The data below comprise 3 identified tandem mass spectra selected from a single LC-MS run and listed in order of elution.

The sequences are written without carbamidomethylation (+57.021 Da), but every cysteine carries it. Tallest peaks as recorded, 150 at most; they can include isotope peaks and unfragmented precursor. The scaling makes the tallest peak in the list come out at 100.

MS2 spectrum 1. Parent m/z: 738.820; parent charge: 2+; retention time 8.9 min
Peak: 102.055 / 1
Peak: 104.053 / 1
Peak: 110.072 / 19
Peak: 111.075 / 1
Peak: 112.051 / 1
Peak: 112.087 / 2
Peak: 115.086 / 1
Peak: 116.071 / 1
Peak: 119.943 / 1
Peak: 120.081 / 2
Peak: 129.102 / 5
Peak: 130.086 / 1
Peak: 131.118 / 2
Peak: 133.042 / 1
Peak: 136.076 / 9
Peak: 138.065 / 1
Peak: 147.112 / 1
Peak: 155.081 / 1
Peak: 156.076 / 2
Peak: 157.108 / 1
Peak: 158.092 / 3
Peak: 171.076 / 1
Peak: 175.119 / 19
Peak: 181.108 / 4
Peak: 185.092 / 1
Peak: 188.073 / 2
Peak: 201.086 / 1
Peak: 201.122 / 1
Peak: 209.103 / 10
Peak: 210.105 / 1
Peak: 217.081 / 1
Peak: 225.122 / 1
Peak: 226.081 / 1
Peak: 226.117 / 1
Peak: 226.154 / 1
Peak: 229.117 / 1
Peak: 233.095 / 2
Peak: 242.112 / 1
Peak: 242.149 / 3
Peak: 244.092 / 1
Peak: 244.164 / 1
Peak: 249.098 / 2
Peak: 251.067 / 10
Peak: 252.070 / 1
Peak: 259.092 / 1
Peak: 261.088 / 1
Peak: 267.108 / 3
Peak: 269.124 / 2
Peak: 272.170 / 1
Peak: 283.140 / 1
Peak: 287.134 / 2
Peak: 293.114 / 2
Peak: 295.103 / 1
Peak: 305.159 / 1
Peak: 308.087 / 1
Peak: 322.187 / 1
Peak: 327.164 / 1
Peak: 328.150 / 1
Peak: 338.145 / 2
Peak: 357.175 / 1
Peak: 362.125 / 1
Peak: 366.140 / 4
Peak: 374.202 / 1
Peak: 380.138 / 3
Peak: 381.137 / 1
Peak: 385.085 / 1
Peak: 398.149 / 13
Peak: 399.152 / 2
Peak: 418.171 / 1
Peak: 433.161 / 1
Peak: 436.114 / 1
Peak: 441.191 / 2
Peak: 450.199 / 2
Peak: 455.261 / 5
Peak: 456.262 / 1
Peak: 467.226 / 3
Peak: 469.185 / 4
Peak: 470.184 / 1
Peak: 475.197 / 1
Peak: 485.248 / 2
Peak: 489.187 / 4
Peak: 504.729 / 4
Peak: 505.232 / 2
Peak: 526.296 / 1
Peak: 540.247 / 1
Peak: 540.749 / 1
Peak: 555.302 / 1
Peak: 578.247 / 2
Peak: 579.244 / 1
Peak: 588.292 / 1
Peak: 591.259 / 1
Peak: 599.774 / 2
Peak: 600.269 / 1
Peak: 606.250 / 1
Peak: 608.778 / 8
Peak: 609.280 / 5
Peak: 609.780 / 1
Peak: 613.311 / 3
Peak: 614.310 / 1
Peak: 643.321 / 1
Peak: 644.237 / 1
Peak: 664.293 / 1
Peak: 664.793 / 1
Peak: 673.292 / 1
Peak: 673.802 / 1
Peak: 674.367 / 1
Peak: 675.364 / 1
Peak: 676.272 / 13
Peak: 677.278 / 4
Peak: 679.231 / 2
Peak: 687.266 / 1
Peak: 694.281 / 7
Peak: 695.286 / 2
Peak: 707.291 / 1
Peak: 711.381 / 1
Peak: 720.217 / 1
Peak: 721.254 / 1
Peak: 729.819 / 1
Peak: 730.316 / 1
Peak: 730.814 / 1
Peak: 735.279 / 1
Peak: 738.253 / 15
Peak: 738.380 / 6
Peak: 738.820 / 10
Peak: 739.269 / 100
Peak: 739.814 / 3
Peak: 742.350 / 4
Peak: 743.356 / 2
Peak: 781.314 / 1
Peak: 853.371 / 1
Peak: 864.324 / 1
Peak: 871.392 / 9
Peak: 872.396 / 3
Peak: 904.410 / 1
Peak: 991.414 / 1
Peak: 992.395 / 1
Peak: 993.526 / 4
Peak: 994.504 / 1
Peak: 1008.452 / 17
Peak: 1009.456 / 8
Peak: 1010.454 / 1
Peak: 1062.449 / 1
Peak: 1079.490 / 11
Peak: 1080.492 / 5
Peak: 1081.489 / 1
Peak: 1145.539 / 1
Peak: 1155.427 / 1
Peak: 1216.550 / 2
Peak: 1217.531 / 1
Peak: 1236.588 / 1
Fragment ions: 102.055 immonium E | 104.053 immonium M | 110.072 immonium H | 111.075 immonium H+i | 112.087 immonium R-17 | 120.081 immonium F | 136.076 immonium Y | 157.108 y1-18 | 158.092 y1-17 | 175.119 y1 | 181.108 internal-HA-28 | 209.103 internal-HA | 210.105 internal-HA+i | 233.095 a2 | 249.098 internal-EH-18 | 259.092 internal-EE | 261.088 b2 | 267.108 internal-EH | 305.159 y2-17 | 322.187 y2 | 338.145 internal-EHA | 380.138 b3-18 | 398.149 b3 | 399.152 b3+i | 441.191 a4 | 469.185 b4 | 470.184 b4+i | 485.248 y3 | 504.729 y7^2 | 505.232 y7^2+i | 540.247 y8^2 | 540.749 y8^2+i | 578.247 a5 | 599.774 y9-18^2 | 606.250 b5 | 608.778 y9^2 | 609.280 y9^2+i | 609.780 y9^2+2i | 613.311 y4 | 614.310 y4+i | 664.293 y10-18^2 | 664.793 y10-18^2+i | 673.292 y10^2 | 729.819 precursor-18^2 | 730.316 precursor-18^2+i | 730.814 precursor-18^2+2i | 738.820 precursor^2 | 742.350 y5 | 743.356 y5+i | 864.324 b7 | 871.392 y6 | 872.396 y6+i | 992.395 b8 | 1008.452 y7 | 1009.456 y7+i | 1010.454 y7+2i | 1079.490 y8 | 1080.492 y8+i | 1081.489 y8+2i | 1216.550 y9
Peptide call: MEHAHEEQYFR
Est. probability: 99%

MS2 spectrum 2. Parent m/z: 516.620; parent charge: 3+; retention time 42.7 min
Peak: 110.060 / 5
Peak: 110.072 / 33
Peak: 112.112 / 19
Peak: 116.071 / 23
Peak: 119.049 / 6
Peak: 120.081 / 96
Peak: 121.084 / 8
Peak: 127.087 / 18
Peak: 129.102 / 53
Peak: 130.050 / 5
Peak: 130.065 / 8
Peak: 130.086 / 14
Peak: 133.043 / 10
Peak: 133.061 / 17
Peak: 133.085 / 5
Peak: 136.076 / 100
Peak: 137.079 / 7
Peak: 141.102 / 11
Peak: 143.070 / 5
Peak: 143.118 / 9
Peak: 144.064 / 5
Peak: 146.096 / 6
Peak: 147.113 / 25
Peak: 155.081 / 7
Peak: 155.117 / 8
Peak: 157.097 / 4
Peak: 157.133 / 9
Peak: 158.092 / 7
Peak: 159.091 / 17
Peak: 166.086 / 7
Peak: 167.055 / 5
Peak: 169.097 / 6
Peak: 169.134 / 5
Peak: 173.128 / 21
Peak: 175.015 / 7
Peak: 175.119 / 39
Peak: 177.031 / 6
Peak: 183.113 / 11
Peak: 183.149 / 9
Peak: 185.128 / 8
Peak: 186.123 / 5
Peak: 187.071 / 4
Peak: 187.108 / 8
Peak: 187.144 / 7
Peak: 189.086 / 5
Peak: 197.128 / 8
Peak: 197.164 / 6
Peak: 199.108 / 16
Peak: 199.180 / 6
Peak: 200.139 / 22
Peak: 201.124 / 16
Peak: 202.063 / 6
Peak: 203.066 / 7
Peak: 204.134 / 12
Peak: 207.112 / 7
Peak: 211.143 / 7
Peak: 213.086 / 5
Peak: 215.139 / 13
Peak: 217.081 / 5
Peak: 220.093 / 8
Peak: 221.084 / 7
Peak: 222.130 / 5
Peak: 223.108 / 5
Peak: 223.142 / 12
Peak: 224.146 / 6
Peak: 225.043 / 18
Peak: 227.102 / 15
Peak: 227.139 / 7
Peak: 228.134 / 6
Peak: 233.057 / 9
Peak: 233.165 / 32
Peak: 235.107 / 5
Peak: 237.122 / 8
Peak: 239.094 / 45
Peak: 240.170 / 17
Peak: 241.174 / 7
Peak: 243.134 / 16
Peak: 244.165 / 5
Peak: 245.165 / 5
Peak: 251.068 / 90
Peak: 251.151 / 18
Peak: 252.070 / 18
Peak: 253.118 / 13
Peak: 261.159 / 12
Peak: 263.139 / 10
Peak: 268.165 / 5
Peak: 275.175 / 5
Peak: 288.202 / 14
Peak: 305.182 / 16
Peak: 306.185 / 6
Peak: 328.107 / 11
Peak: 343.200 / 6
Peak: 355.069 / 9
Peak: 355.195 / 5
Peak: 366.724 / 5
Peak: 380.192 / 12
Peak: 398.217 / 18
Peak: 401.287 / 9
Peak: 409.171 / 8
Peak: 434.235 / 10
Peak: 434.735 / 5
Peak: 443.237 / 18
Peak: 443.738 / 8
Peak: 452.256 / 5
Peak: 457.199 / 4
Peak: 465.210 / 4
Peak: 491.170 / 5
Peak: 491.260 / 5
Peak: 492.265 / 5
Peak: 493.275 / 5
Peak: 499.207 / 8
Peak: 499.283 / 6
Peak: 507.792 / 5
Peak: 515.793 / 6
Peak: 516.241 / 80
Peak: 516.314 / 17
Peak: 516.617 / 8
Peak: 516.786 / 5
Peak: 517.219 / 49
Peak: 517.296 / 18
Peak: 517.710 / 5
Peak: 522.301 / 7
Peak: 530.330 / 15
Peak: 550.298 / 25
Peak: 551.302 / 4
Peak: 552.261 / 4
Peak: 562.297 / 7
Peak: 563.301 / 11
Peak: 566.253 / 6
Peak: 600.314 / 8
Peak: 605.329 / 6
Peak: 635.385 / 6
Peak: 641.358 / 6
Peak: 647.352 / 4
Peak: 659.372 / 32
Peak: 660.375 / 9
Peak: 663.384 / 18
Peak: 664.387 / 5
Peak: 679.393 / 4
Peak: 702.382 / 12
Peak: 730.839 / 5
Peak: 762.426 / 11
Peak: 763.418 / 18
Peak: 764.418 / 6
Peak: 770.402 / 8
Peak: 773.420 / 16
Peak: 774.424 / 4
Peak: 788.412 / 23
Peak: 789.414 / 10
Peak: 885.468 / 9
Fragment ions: 110.072 immonium H | 158.092 y1-17 | 175.119 y1 | 215.139 a2 | 243.134 b2 | 268.165 internal-GIP | 288.202 y2 | 380.192 b3 | 401.287 y3 | 434.235 y7-18^2 | 434.735 y7-18^2+i | 443.237 y7^2 | 443.738 y7^2+i | 493.275 b4 | 516.617 precursor^3 | 522.301 a5 | 530.330 y4 | 550.298 b5 | 551.302 b5+i | 635.385 a6 | 641.358 y5-18 | 659.372 y5 | 660.375 y5+i | 663.384 b6 | 664.387 b6+i | 770.402 y6-18 | 774.424 precursor^2 | 788.412 y6 | 789.414 y6+i | 885.468 y7
Peptide call: LEHLGIPEEELLR
Est. probability: 99%

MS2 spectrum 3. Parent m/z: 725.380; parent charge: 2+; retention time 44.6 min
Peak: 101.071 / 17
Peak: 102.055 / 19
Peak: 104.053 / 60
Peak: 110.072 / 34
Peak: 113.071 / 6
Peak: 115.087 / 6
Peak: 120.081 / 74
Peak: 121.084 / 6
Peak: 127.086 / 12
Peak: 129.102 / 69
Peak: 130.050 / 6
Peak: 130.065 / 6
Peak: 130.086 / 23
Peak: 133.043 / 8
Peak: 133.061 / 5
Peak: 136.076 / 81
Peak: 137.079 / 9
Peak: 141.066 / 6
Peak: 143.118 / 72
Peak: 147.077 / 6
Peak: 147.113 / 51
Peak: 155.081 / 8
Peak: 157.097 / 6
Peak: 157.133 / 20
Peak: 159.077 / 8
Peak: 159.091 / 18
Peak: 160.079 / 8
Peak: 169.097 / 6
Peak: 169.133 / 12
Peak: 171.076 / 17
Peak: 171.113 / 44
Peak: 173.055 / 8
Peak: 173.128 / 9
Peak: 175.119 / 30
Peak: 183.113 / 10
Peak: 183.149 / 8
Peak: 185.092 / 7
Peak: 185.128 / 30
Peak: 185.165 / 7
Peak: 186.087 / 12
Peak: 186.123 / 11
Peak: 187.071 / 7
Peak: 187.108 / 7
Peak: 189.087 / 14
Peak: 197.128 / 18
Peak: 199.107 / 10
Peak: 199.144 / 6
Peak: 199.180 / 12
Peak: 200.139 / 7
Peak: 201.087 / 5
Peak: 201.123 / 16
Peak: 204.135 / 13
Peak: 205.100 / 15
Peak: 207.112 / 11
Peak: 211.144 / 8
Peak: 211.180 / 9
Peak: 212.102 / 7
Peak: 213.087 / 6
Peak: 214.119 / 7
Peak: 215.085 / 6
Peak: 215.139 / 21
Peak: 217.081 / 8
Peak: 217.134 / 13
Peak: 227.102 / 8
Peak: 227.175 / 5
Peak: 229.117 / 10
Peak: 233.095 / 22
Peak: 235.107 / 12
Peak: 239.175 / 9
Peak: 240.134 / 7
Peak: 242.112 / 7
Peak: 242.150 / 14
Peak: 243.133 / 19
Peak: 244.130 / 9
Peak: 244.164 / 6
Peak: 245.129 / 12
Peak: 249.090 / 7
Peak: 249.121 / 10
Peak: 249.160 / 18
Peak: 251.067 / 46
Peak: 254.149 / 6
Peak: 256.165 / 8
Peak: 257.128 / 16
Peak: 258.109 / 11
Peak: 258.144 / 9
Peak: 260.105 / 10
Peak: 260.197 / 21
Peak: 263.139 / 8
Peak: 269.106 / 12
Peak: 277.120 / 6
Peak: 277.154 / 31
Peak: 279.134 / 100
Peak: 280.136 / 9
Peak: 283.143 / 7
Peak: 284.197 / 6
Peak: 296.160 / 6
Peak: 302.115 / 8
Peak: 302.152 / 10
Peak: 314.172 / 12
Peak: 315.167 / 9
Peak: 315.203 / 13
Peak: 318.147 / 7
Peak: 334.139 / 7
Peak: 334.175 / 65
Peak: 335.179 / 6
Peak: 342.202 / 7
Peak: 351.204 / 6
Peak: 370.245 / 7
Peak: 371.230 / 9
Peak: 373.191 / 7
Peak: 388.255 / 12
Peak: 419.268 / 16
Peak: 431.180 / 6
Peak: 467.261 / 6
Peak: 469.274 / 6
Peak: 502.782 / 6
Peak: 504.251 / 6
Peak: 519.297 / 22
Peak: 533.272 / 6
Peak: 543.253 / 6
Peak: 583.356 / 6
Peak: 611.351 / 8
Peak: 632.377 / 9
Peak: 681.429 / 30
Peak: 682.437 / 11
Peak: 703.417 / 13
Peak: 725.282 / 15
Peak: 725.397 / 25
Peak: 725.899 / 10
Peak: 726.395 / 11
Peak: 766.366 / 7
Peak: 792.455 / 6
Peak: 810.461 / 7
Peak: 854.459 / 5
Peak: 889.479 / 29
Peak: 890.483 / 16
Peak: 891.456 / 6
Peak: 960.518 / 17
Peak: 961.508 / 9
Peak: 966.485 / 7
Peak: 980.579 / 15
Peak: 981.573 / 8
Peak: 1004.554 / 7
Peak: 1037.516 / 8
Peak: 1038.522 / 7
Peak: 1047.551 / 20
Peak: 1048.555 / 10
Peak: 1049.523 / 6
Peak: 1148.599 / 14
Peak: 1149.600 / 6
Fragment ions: 101.071 immonium Q | 102.055 immonium E | 104.053 immonium M | 129.102 y1-18 | 130.086 y1-17 | 143.118 a2 | 147.113 y1 | 171.113 b2 | 258.109 internal-AGE | 260.197 y2 | 302.152 b3 | 370.245 y3-18 | 371.230 y3-17 | 373.191 internal-MLQ | 388.255 y3 | 632.377 y5 | 703.417 y6 | 889.479 y8 | 890.483 y8+i | 960.518 y9 | 1047.551 y10 | 1048.555 y10+i | 1148.599 y11 | 1149.600 y11+i
Peptide call: GIMTSAGEAMLQIK
Est. probability: 90%

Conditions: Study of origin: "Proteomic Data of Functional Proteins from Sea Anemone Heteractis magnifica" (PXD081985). Proteins of the sea anemone Heteractis magnifica tentacle and column were profiled by integrating transcriptome and shotgun proteomics to catalogue venom and functional protein families. This deposit holds tissue proteome runs; the tissues were compared descriptively. The sample: organism: Heteractis magnifica; material: tentacle tissue. Proteins were digested with trypsin. Tandem mass spectra were obtained on Q Exactive by means of HCD fragmentation.